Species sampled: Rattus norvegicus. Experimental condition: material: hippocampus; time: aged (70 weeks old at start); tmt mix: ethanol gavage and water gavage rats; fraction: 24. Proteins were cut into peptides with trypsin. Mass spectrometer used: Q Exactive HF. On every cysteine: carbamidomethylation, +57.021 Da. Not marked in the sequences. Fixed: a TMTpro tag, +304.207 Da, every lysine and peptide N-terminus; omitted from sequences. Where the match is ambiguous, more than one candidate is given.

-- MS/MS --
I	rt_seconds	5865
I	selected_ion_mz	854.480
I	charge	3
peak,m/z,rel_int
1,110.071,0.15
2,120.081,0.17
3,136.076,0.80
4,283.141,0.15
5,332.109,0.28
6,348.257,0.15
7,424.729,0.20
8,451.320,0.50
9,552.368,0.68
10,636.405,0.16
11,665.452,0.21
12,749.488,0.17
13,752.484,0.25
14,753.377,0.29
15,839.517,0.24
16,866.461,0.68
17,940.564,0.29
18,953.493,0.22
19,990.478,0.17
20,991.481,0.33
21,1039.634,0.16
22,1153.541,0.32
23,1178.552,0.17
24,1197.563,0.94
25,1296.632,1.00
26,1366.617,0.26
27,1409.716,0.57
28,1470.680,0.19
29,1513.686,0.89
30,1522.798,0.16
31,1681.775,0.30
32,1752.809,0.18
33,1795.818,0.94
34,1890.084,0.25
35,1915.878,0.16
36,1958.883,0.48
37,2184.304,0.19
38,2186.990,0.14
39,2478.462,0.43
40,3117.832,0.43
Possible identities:
- EM(ox)ATISEDVIIVTSSLTK (99%)
Elemental formula: C99[13C]14H195N21[15N]4O38S | Monoisotopic mass: 2560.4167 Da | Bond coverage: 13 of 17 | Neutral mass: 2560.418 Da | Stretches of unproven order: E1-T4, E7-D8
Ion assignments: 451.320 -> y1, 552.368 -> y2, 665.452 -> y3, 752.484 -> y4, 839.517 -> y5, 940.564 -> y6, 1039.634 -> y7, 753.377 -> b4, 866.461 -> b5, 953.493 -> b6, 1197.563 -> b8, 1296.632 -> b9, 1409.716 -> b10, 1522.798 -> b11, 332.109 -> SED internal